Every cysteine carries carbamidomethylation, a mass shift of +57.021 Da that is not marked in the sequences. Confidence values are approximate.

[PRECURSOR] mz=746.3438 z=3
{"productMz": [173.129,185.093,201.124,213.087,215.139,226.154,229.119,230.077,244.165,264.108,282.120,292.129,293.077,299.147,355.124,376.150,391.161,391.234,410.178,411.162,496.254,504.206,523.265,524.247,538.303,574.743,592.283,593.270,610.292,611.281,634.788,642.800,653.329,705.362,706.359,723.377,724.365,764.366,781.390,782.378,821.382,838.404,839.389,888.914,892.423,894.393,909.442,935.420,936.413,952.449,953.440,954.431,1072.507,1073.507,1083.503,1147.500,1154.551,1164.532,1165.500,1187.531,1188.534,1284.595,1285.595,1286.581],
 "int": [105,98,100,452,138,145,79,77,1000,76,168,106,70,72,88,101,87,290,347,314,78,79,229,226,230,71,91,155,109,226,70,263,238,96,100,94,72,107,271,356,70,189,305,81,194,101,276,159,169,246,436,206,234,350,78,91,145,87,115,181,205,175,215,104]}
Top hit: GSHQISLDN(+0.98)PDYQQDFFPK
Certainty: favoured, 70%
Not ruled out: GSHQ(+0.98)ISLDNPDYQQDFFPK, outside chance, 25%
These differ only in where the modification sits.
Protein match: Epidermal growth factor receptor (EGFR, P00533) | Location: 1161-1179
Annotation, taking the likeliest candidate: 173.129 internal-IS-CO, 185.093 internal-N(+0.98)P-CO, 201.124 internal-IS, 213.087 internal-N(+0.98)P, 226.154 y2-H2O, 229.119 internal-LD, 244.165 y2, 264.108 b3-H2O, 282.120 b3, 292.129 internal-YQ, 376.150 internal-PDY, 391.161 internal-QDF, 391.234 y3, 410.178 b4, 504.206 internal-PDYQ, 523.265 b5, 538.303 y4, 574.743 b11-NH3^2, 592.283 b6-H2O, 593.270 b6-NH3, 610.292 b6, 642.800 y10^2, 653.329 y5, 705.362 b7-H2O, 706.359 b7-NH3, 723.377 b7, 764.366 y6-NH3, 781.390 y6, 821.382 b8-NH3, 838.404 b8, 892.423 y7-NH3, 909.442 y7, 935.420 b9-H2O, 936.413 b9-NH3, 953.440 b9, 1072.507 y8, 1147.500 b11-H2O, 1165.500 b11, 1187.531 y9, 1188.534 y9 isotope, 1284.595 y10, 1285.595 y10 isotope

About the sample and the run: The biological material was derived from Homo sapiens. Experimental condition: material: cells; genotype: EGFR S1039A; treatment: EGF; extract: EGFR immunoprecipitate; method: AP-MS, Q Exactive. Protease: trypsin. The peptide ions were fragmented by HCD.